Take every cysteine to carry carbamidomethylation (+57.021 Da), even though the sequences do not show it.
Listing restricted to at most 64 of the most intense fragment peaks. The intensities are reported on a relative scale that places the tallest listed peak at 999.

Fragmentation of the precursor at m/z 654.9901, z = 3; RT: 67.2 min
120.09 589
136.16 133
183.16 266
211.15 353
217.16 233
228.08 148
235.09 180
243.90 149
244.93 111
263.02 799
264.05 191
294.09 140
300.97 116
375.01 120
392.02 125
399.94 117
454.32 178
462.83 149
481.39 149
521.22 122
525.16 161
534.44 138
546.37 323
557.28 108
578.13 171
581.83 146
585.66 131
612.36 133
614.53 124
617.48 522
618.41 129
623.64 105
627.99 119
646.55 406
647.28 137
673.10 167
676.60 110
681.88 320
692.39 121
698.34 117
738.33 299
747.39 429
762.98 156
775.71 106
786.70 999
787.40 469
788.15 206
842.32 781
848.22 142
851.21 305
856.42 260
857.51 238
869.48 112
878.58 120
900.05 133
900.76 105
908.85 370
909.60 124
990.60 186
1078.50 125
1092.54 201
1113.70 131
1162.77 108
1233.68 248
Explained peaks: y5 = 676.60, y6 = 747.39, y8 = 990.60, y9^2+ = 546.37, y10 = 1162.77, y10^2+ = 581.83, y11 = 1233.68, y11^2+ = 617.48, y13^2+ = 738.33, y14^2+ = 786.70, y15^2+ = 851.21, y16^2+ = 908.85, b2 = 263.02, b3 = 392.02, a2 = 235.09, imm. F = 120.09
Ranked matches:
1. FDEPLQAATDKAVESWR - 99%
Theoretical neutral mass: 1961.9483 Da | Precursor mass error: +0.1 ppm | Matched intensity: 40% | Source protein: Transaldolase (tal, A0AAX3WE21) | Organism: Methylorubrum extorquens

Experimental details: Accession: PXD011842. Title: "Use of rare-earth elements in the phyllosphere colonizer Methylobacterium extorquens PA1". Sample: Methylorubrum extorquens PA1. Cells lysed in 8 M urea by sonication, reduced with TCEP, alkylated with iodoacetamide, trypsin-digested, C18-desalted; nanoLC on a 50 cm EASY-Spray C18 column, Orbitrap Fusion DDA top-speed with HCD and ion-trap MS2. Conditions of this sample: strain: PA1; material: bacterial cells; setting: in planta (Arabidopsis thaliana phyllosphere). Peptides were generated by digestion with trypsin. Spectra were acquired by HCD fragmentation; the instrument was Orbitrap Fusion. Low-resolution MS/MS; allow 0.5 m/z on fragment masses.